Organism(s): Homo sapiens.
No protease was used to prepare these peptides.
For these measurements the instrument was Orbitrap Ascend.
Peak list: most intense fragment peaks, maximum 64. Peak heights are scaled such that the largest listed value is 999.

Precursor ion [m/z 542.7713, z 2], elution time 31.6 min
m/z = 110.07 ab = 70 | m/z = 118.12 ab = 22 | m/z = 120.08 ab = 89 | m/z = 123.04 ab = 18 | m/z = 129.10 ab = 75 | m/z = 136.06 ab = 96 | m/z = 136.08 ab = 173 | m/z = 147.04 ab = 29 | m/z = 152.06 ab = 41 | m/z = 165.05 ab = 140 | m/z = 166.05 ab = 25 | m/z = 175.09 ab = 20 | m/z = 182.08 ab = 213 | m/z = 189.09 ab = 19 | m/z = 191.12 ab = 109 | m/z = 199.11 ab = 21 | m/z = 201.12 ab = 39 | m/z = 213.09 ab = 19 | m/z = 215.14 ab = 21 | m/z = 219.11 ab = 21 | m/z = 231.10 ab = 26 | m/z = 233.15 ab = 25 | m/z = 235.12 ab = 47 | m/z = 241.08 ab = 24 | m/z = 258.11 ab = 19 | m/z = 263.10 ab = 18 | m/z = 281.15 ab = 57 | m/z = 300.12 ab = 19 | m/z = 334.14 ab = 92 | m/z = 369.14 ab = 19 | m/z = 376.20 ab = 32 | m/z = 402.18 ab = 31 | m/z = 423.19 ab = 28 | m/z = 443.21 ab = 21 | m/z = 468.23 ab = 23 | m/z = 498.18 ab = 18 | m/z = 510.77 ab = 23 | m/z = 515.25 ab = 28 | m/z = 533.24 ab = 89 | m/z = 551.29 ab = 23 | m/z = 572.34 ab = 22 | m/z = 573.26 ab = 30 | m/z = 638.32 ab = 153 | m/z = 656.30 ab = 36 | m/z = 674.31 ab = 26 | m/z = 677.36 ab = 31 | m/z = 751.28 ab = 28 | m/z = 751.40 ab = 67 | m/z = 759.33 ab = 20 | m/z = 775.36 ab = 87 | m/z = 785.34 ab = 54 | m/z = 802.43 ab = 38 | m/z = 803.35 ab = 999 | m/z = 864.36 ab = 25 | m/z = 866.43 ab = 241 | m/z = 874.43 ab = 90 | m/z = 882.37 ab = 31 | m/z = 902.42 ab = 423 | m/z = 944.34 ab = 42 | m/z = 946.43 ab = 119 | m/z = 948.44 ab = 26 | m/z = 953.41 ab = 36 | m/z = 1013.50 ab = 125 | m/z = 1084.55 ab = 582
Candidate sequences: {"AFDISKKEM(ox)": "high"}
Modifications: oxidation on M9; Formula: C47H77N11O16S; Precursor error: +0.9 ppm; Intensity explained: 21%; Bond coverage: 7 of 8; Species: Homo sapiens
Fragment ions: 166.05 -> y1, 423.19 -> y3, 551.29 -> y4, 638.32 -> y5, 751.40 -> y6, 376.20 -> y6++, 866.43 -> y7, 1013.50 -> y8, 219.11 -> b2, 334.14 -> b3, 231.10 -> y2-CH4SO, 802.43 -> y7-CH4SO, 191.12 -> a2, 510.77 -> parent-CH4SO++, 120.08 -> imm(F)